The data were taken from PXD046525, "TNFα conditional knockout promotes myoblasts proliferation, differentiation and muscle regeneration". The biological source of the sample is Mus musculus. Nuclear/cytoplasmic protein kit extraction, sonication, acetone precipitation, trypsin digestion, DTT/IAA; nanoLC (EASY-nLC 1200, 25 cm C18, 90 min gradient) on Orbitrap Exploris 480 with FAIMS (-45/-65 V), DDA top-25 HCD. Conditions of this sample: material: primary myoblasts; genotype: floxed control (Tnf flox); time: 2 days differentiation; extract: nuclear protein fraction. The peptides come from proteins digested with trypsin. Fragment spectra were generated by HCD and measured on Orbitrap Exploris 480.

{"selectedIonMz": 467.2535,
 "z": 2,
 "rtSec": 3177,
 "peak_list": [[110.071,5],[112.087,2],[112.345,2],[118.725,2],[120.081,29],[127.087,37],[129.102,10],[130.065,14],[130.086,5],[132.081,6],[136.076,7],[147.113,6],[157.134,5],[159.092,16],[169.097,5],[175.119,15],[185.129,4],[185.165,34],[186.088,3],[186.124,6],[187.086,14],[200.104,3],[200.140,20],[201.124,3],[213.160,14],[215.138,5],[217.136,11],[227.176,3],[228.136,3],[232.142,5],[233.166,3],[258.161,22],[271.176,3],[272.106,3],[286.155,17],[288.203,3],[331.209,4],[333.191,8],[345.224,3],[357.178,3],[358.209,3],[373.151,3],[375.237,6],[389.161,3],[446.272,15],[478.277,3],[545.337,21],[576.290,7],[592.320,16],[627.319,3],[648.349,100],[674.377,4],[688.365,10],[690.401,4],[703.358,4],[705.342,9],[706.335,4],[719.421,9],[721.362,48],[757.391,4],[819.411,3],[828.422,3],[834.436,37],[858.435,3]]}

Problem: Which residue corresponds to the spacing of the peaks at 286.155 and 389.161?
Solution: The separation is 103.006, consistent with cysteine (C) at residue mass 103.009.

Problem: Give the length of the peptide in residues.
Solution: A total of 8 residues.

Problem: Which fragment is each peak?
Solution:
| m/z | ion |
|---|---|
| 175.12 | y_1+ +R |
| 288.20 | y_2+ +L |
| 375.24 | y_3+ +S |
| 446.27 | y_4+ +A |
| 545.34 | y_5+ +V |
| 648.35 | y_6+ +C |
| 834.44 | y_7+ +W |
| 286.16 | b_2+ +VW |
| 389.16 | b_3+ +C |
| 271.18 | y_2-NH3+ |
| 358.21 | y_3-NH3+ |
| 258.16 | a_2+ |
| 112.09 | immonium R-NH3 |
| 159.09 | immonium W |

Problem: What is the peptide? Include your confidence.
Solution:
1. VWCVASLR (prob. 99%)

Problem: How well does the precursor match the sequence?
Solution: The theoretical value, m/z 467.2524, yields a relative error of +2.4 ppm.

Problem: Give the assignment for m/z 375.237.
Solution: m/z 375.237 is due to y_3+, that is, the last 3 residues (SLR), charge 1+.

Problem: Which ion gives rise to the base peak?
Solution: Ion: y_6+. m/z: 648.349. Corresponds to the last 6 residues (CVASLR), charge 1+.

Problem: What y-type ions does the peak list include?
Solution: y1, y2, y3, y4, y5, y6 and y7.